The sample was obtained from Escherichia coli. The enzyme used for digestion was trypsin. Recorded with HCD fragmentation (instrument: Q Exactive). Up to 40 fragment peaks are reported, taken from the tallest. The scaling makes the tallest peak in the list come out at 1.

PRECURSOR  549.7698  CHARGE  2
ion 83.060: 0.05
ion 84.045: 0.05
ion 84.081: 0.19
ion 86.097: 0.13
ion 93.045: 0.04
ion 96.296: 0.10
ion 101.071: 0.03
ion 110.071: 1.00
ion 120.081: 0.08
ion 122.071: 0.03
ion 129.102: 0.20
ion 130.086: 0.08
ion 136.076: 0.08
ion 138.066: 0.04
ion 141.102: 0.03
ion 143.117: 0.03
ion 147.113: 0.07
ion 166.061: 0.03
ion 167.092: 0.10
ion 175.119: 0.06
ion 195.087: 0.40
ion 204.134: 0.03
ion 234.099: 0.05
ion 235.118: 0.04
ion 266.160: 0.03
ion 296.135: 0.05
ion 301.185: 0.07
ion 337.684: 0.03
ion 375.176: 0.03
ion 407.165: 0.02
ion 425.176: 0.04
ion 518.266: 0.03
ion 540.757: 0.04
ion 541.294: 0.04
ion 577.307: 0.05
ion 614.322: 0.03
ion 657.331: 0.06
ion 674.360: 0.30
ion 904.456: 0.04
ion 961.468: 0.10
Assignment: HGTEPPFTGR
Probability correct: 99%
Calculated monoisotopic mass: 1097.5254 Da
Explained intensity: 61%
Bond coverage: 6 of 9
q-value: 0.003
Observed mass: 1097.525 Da
Cleavage: one end was not made by the enzyme
Peak annotations: y1 at 175.119; y5 at 577.307; y6 at 674.360; y6^2 at 337.684; y8 at 904.456; y9 at 961.468; b2 at 195.087; b3 at 296.135; b4 at 425.176; y6-17 at 657.331; b4-18 at 407.165; a2 at 167.092; immonium E-18 at 84.045; immonium H at 110.071; immonium F at 120.081